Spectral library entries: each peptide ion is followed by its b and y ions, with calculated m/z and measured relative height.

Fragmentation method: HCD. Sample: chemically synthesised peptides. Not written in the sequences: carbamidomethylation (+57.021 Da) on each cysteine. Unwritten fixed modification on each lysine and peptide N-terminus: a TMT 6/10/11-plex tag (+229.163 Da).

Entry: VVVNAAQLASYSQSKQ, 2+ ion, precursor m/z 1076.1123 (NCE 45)
ion at 329.239, 999 [b1]
ion at 428.307, 649 [b2]
ion at 504.334, 70 [y2]
ion at 527.375, 240 [b3]
ion at 591.366, 90 [y3]
ion at 641.418, 260 [b4]
ion at 712.456, 140 [b5]
ion at 719.425, 20 [y4]
ion at 783.493, 80 [b6]
ion at 806.457, 30 [y5]
ion at 911.551, 50 [b7]
ion at 969.520, 20 [y6]
ion at 1056.552, 20 [y7]
ion at 1127.589, 10 [y8]

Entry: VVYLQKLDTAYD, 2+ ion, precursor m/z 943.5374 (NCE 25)
ion at 329.239, 280 [b1]
ion at 428.307, 250 [b2]
ion at 591.370, 120 [b3]
ion at 595.389, 140 [b6^2]
ion at 651.931, 150 [b7^2]
ion at 704.454, 90 [b4]
ion at 709.445, 999 [b8^2]
ion at 759.968, 260 [b9^2]
ion at 795.487, 559 [b10^2]
ion at 832.513, 70 [b5]
ion at 877.019, 639 [b11^2]
ion at 1054.562, 60 [y7]
ion at 1182.620, 70 [y8]
ion at 1295.704, 40 [y9]
ion at 1458.768, 70 [y10]
ion at 1557.836, 90 [y11]

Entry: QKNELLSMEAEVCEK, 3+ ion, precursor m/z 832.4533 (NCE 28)
ion at 333.178, 80 [y3^2]
ion at 358.229, 80 [b1]
ion at 376.276, 450 [y1]
ion at 382.712, 40 [y4^2]
ion at 415.268, 70 [b3^2]
ion at 479.790, 859 [b4^2]
ion at 505.318, 350 [y2]
ion at 536.332, 889 [b5^2]
ion at 592.874, 919 [b6^2]
ion at 636.390, 959 [b7^2]
ion at 665.349, 999 [y3]
ion at 701.910, 310 [b8^2]
ion at 715.487, 30 [b2]
ion at 764.417, 579 [y4]
ion at 766.431, 999 [b9^2]
ion at 801.950, 569 [b10^2]
ion at 829.530, 40 [b3]
ion at 866.471, 689 [b11^2]
ion at 893.460, 410 [y5]
ion at 916.005, 160 [b12^2]
ion at 958.572, 120 [b4]
ion at 964.497, 490 [y6]
ion at 996.021, 40 [b13^2]
ion at 1060.542, 40 [b14^2]
ion at 1069.566, 60 [y14^2]
ion at 1071.656, 130 [b5]
ion at 1093.540, 320 [y7]
ion at 1184.740, 140 [b6]
ion at 1224.580, 160 [y8]
ion at 1271.772, 70 [b7]
ion at 1311.612, 320 [y9]
ion at 1402.813, 40 [b8]
ion at 1424.696, 110 [y10]
ion at 1531.855, 40 [b9]
ion at 1537.780, 40 [y11]
ion at 1602.893, 20 [b10]
ion at 1731.935, 30 [b11]
ion at 1831.004, 10 [b12]

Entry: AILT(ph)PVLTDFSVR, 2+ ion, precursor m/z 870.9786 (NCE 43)
ion at 175.119, 400 [y1]
ion at 274.187, 40 [y2]
ion at 301.207, 999 [b1]
ion at 361.219, 60 [y3]
ion at 414.291, 629 [b2]
ion at 508.288, 759 [y4]
ion at 527.375, 270 [b3]
ion at 623.315, 50 [y5]
ion at 724.362, 50 [y6]
ion at 837.446, 50 [y7]
ion at 1033.568, 330 [y9]

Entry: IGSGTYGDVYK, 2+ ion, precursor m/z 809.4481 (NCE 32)
ion at 343.254, 589 [b1]
ion at 376.276, 519 [y1]
ion at 400.276, 180 [b2]
ion at 487.308, 180 [b3]
ion at 539.339, 400 [y2]
ion at 544.329, 100 [b4]
ion at 638.407, 909 [y3]
ion at 645.377, 210 [b5]
ion at 753.434, 90 [y4]
ion at 865.462, 70 [b7]
ion at 973.519, 210 [y6]
ion at 980.489, 999 [b8]
ion at 1074.567, 90 [y7]
ion at 1079.557, 240 [b9]
ion at 1131.588, 170 [y8]
ion at 1218.620, 110 [y9]
ion at 1242.620, 210 [b10]
ion at 1275.642, 679 [y10]

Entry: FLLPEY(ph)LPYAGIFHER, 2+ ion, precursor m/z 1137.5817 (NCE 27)
ion at 175.119, 80 [y1]
ion at 304.162, 30 [y2]
ion at 377.239, 140 [b1]
ion at 441.220, 50 [y3]
ion at 490.323, 350 [b2]
ion at 588.289, 70 [y4]
ion at 603.407, 999 [b3]
ion at 758.394, 60 [y6]
ion at 829.432, 70 [y7]
ion at 836.382, 30 [y13^2]
ion at 1185.616, 120 [b7]
ion at 1202.632, 30 [y10]
ion at 1282.669, 20 [b8]
ion at 1445.732, 70 [b9]
ion at 1516.769, 30 [b10]
ion at 1573.791, 40 [b11]
ion at 1671.757, 380 [y13]
ion at 1686.875, 30 [b12]
ion at 1784.841, 90 [y14]
ion at 1897.925, 20 [y15]

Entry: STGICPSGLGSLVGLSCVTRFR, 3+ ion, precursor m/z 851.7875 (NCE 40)
ion at 175.119, 390 [y1]
ion at 317.202, 160 [b1]
ion at 322.187, 130 [y2]
ion at 339.706, 40 [y5^2]
ion at 418.250, 80 [b2]
ion at 419.721, 30 [y6^2]
ion at 463.237, 50 [y7^2]
ion at 475.271, 390 [b3]
ion at 478.288, 40 [y3]
ion at 519.779, 30 [y8^2]
ion at 548.290, 100 [y9^2]
ion at 588.355, 689 [b4]
ion at 597.824, 90 [y10^2]
ion at 654.366, 40 [y11^2]
ion at 678.405, 40 [y5]
ion at 726.393, 90 [y13^2]
ion at 748.386, 999 [b5]
ion at 782.935, 40 [y14^2]
ion at 811.446, 40 [y15^2]
ion at 838.435, 30 [y6]
ion at 854.962, 40 [y16^2]
ion at 903.488, 210 [y17^2]
ion at 925.467, 50 [y7]
ion at 932.471, 130 [b7]
ion at 983.503, 140 [y18^2]
ion at 989.492, 480 [b8]
ion at 1038.551, 100 [y8]
ion at 1068.556, 60 [y20^2]
ion at 1095.573, 130 [y9]
ion at 1102.576, 110 [b9]
ion at 1119.080, 70 [y21^2]
ion at 1159.598, 80 [b10]
ion at 1194.641, 70 [y10]
ion at 1246.630, 150 [b11]
ion at 1359.714, 50 [b12]
ion at 1451.779, 40 [y13]

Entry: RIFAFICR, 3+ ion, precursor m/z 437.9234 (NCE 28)
ion at 175.119, 529 [y1]
ion at 193.639, 260 [b1^2]
ion at 224.620, 60 [y3^2]
ion at 250.181, 110 [b2^2]
ion at 298.155, 130 [y4^2]
ion at 323.716, 120 [b3^2]
ion at 335.150, 350 [y2]
ion at 359.234, 180 [b4^2]
ion at 386.271, 50 [b1]
ion at 432.768, 799 [b5^2]
ion at 448.234, 729 [y3]
ion at 489.310, 999 [b6^2]
ion at 569.326, 490 [b7^2]
ion at 595.302, 759 [y4]
ion at 666.339, 400 [y5]
ion at 717.461, 70 [b4]
ion at 813.408, 90 [y6]
ion at 864.529, 100 [b5]
ion at 926.492, 60 [y7]
ion at 977.613, 50 [b6]

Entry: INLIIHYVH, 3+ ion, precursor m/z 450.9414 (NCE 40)
ion at 156.077, 470 [y1]
ion at 255.145, 150 [y2]
ion at 278.137, 100 [y4^2]
ion at 343.254, 220 [b1]
ion at 418.208, 100 [y3]
ion at 457.297, 999 [b2]
ion at 467.308, 10 [b6^2]
ion at 555.267, 60 [y4]
ion at 570.381, 490 [b3]
ion at 668.352, 10 [y5]
ion at 683.465, 120 [b4]
ion at 796.549, 50 [b5]

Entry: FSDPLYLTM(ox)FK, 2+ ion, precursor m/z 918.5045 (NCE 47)
ion at 376.276, 210 [y1]
ion at 377.239, 290 [b1]
ion at 464.271, 190 [b2]
ion at 523.344, 130 [y2]
ion at 579.298, 999 [b3]
ion at 676.350, 100 [b4]
ion at 789.434, 140 [b5]
ion at 952.498, 60 [b6]
ion at 1065.582, 10 [b7]

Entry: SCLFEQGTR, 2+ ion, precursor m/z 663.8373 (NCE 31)
ion at 175.119, 380 [y1]
ion at 317.202, 240 [b1]
ion at 333.188, 40 [y3]
ion at 461.247, 759 [y4]
ion at 477.233, 140 [b2]
ion at 590.317, 450 [b3]
ion at 737.385, 579 [b4]
ion at 850.442, 190 [y7]
ion at 866.428, 999 [b5]
ion at 994.487, 350 [b6]
ion at 1010.472, 310 [y8]
ion at 1051.508, 220 [b7]
ion at 1152.556, 250 [b8]

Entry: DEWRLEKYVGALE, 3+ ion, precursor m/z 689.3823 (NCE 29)
ion at 148.060, 322 [y1]
ion at 261.145, 339 [y2]
ion at 332.182, 34 [y3]
ion at 345.197, 440 [b1]
ion at 408.714, 203 [b4^2]
ion at 465.256, 34 [b5^2]
ion at 474.240, 863 [b2]
ion at 529.777, 237 [b6^2]
ion at 660.319, 34 [b3]
ion at 703.914, 34 [y10^2]
ion at 708.406, 68 [b7^2]
ion at 789.938, 68 [b8^2]
ion at 796.954, 999 [y11^2]
ion at 839.472, 68 [b9^2]
ion at 861.475, 322 [y12^2]
ion at 867.983, 169 [b10^2]
ion at 903.501, 271 [b11^2]
ion at 960.043, 102 [b12^2]
ion at 1008.593, 85 [y7]
ion at 1250.719, 34 [y9]

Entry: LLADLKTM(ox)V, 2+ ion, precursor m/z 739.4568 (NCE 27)
ion at 343.254, 689 [b1]
ion at 366.169, 70 [y3]
ion at 456.338, 490 [b2]
ion at 527.375, 210 [b3]
ion at 556.876, 460 [b6^2]
ion at 607.400, 330 [b7^2]
ion at 642.402, 999 [b4]
ion at 680.917, 599 [b8^2]
ion at 723.427, 140 [y4]
ion at 755.486, 140 [b5]
ion at 836.511, 579 [y5]
ion at 951.538, 140 [y6]
ion at 1022.575, 200 [y7]
ion at 1135.659, 220 [y8]